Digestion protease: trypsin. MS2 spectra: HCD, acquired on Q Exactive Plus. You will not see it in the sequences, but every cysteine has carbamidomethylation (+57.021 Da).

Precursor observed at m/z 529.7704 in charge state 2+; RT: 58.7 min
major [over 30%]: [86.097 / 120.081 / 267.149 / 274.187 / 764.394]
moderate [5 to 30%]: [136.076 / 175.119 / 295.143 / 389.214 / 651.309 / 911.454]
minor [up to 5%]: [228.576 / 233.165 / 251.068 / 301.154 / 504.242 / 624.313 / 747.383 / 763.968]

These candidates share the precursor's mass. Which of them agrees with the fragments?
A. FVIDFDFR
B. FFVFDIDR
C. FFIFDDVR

Best fit: C

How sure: very high, 99%
What each peak is: 120.081 is imm(F) | 267.149 is a2 | 274.187 is y2 | 86.097 is imm(L/I) | 764.394 is y6 | 651.309 is y5 | 295.143 is b2 | 175.119 is y1 | 389.214 is y3 | 911.454 is y7 | 504.242 is y4